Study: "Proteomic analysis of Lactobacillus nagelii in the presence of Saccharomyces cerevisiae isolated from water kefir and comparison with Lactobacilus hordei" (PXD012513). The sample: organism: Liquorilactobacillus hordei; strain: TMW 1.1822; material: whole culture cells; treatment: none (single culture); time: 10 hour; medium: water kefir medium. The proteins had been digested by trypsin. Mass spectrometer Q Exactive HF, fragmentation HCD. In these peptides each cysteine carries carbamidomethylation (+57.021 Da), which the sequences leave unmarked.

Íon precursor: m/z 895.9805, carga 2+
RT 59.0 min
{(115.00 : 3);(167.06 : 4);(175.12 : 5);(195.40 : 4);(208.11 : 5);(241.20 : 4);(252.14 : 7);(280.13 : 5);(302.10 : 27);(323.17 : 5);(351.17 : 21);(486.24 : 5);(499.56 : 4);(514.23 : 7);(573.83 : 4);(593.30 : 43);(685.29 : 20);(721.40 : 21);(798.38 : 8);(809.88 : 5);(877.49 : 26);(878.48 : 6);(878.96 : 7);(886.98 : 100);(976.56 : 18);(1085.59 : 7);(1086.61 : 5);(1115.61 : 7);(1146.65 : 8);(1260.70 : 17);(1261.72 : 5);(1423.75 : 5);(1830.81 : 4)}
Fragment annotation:
  175.12 y1
  208.11 b2-H2O
  280.13 b3-NH3
  351.17 b4-NH3
  514.23 b5-NH3
  573.83 y11++
  593.30 y5
  685.29 b7-NH3
  721.40 y6
  798.38 b8-NH3
  877.49 y8
  886.98 prec-H2O++
  976.56 y9
  1146.65 y11
  1260.70 y12
  1423.75 y13
Suggested sequence: QPAAYNGIVGVKPTYGR
Confidence: 99%
PTMs: none; Elemental formula: C81H127N23O23; Calculated mass: 1789.9475 Da; Precursor error: -0.6 ppm; Share of listed intensity explained: 74%; Bonds covered: 8 of 16; Source protein: Glutamyl-tRNA(Gln) amidotransferase subunit A (gatA, A0A3Q8C8M1); Protein positions: 179-195; Taxon: Liquorilactobacillus hordei; Stretches of unproven order: Q1-A4, G7-I8, G10-V11, P13-G16